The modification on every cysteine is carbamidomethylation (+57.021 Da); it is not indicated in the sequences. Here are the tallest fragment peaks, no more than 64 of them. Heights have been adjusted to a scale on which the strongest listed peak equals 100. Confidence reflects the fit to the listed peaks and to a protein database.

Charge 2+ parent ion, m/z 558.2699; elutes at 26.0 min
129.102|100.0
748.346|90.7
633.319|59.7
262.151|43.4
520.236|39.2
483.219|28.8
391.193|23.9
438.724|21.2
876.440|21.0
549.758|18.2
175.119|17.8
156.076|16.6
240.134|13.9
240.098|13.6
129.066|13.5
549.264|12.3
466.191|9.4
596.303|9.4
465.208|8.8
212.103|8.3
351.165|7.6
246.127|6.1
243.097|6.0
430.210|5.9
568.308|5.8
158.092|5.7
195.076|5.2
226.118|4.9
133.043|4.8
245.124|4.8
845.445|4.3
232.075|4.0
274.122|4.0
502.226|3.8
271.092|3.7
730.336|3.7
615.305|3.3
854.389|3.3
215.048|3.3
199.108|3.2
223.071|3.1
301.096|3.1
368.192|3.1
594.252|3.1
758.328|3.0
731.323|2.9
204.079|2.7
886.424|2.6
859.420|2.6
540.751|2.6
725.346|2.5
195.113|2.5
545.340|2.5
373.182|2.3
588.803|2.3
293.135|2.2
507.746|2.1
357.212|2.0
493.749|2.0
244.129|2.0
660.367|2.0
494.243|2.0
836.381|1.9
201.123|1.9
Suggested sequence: (pyro)-QQKDLEESR (99%)
PTMs: cyclisation to pyroglutamate on the N-terminus
Molecular formula: C45H74N14O19
Calculated monoisotopic mass: 1114.5255 Da
Precursor mass error: -0.2 ppm
Intensity explained: 69%
Cleavages seen: 7 of 8
Neutral mass: 1114.525 Da
Residues whose order the peaks leave open: Q1-Q2
Assigned peaks:
748.346,y6
633.319,y5
262.151,y2
520.236,y4
483.219,b4
391.193,y3
438.724,y7++
876.440,y7
549.758,p-NH3++
175.119,y1
240.098,b2
549.264,p-H2O++
466.191,b4-NH3
596.303,b5
465.208,b4-H2O
212.103,a2
351.165,b3-NH3
430.210,y7-NH3++
568.308,a5
158.092,y1-NH3
245.124,y2-NH3
502.226,y4-H2O
730.336,y6-H2O
615.305,y5-H2O
854.389,b7
223.071,b2-NH3
368.192,b3
731.323,y6-NH3
859.420,y7-NH3
725.346,b6
373.182,y3-H2O
357.212,internal KDL
493.749,y8-H2O++
244.129,internal KD
494.243,y8-NH3++
836.381,b7-H2O

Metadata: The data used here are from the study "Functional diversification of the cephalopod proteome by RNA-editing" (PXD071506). Species listed for the study: Homo sapiens and Doryteuthis pealeii. Cleavage enzyme: trypsin. These are HCD spectra acquired on Orbitrap Exploris 480.